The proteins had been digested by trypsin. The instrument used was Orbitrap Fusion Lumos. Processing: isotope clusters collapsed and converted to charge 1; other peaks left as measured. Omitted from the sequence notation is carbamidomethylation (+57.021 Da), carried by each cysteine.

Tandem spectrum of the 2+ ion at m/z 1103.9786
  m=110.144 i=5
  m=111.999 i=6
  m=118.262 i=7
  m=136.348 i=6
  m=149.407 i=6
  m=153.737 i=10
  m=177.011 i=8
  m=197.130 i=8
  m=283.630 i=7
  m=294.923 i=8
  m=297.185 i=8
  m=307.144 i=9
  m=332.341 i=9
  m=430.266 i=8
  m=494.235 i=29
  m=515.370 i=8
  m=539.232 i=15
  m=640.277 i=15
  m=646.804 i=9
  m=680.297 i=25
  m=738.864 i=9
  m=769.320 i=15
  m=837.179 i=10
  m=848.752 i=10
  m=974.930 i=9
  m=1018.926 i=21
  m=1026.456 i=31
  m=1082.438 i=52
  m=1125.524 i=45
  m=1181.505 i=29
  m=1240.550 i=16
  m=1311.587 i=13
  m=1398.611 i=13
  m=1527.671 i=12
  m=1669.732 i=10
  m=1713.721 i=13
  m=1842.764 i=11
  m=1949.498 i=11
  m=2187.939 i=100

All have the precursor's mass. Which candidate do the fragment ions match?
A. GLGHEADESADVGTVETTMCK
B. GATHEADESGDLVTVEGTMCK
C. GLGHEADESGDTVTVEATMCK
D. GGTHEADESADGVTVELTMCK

The peptide is GLGHEADESADVGTVETTMCK (A).

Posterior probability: 99%
Peaks accounted for: 307.144 y2, 494.235 b5, 539.232 y4, 640.277 y5, 680.297 b7, 769.320 y6, 1018.926 y19^2, 1026.456 y9, 1082.438 b11, 1125.524 y10, 1181.505 b12, 1240.550 y11, 1311.587 y12, 1398.611 y13, 1527.671 y14, 1713.721 y16, 1842.764 y17